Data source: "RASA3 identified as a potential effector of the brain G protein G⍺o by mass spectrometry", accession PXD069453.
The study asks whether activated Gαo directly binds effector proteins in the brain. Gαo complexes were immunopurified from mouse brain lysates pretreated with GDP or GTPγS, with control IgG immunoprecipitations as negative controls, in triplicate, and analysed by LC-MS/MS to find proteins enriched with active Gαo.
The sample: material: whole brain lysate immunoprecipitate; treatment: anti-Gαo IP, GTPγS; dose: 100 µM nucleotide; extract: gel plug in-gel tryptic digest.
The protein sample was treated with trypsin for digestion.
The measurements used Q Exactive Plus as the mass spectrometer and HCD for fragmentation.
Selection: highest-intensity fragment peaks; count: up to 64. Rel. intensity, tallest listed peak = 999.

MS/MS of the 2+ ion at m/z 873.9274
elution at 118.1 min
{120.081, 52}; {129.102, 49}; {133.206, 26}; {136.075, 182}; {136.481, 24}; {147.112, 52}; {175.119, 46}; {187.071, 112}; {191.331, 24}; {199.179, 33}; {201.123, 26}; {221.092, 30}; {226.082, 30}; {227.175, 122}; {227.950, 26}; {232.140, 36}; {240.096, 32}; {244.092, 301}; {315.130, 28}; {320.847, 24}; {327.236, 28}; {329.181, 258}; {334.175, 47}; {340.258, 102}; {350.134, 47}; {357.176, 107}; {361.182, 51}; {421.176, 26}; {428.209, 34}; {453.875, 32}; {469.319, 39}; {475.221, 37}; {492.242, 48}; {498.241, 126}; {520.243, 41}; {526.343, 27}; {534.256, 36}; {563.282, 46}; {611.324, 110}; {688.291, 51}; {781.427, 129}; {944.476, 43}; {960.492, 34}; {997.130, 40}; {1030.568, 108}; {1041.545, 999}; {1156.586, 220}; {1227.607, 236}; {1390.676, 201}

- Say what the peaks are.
  136.075 = Imm-Y | 175.119 = y1 | 187.071 = b2 | 199.179 = internal-LL-28 | 221.092 = internal-YG | 226.082 = b3-18 | 227.175 = internal-LL | 232.140 = y2 | 244.092 = b3 | 329.181 = a4 | 334.175 = internal-GLY | 350.134 = internal-YAD | 357.176 = b4 | 361.182 = y3 | 492.242 = a5 | 498.241 = y4 | 520.243 = b5 | 611.324 = y5 | 688.291 = b7-18 | 781.427 = y7 | 1041.545 = y9 | 1227.607 = y11 | 1390.676 = y12

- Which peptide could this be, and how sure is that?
  GEGLYADPYGLLHEGR (very strong)

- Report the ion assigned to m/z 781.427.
  The peak at m/z 781.427 is the ion y7, which here means the last 7 residues (GLLHEGR), charge 1+.

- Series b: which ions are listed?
  b2, b3, b4 and b5.